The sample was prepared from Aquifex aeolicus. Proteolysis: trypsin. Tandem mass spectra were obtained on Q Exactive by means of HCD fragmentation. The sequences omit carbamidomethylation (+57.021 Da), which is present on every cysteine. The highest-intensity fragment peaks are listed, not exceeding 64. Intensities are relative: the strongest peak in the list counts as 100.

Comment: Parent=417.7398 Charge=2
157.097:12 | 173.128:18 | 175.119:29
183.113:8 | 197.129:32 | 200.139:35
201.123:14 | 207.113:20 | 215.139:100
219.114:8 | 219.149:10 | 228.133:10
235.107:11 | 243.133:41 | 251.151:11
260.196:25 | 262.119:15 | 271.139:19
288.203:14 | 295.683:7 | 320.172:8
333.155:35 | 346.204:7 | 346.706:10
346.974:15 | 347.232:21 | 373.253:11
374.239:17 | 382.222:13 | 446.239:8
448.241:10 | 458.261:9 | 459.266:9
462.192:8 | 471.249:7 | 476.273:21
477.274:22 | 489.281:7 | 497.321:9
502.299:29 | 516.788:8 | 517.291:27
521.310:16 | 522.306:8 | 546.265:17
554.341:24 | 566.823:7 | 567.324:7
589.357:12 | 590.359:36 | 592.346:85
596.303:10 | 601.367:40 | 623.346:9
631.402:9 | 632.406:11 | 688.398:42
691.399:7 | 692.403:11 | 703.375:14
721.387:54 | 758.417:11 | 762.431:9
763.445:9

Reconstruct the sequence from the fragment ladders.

The uncharged mass of the precursor at m/z 417.7398 (2+) is 833.465 Da.

From the C-terminus, the y series, with water plus one proton (19.018) as its origin:
y2 260.196: +241.178 = tentatively K + L/I, order unknown
y3 374.239: +114.043 = N
y4 521.310: +147.071 = F
y5 592.346: +71.036 = A
y6 721.387: +129.041 = E
Going from the last y ion to the whole peptide (MH+): 113.09 = L/I

From these steps alone: LEAFN(241.178 Da). Mass does not tell L from I, so L stands for either.

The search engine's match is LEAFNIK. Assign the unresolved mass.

Gap 241.178 -> IK (241.179)
The peptide's calculated mass is 833.465 Da.

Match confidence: almost certain
Interpreted peaks: 215.14 = a2, 243.13 = b2, 260.20 = y2, 333.16 = AFN internal, 374.24 = y3, 446.24 = AFNI internal, 521.31 = y4, 592.35 = y5, 703.38 = y6-H2O, 721.39 = y6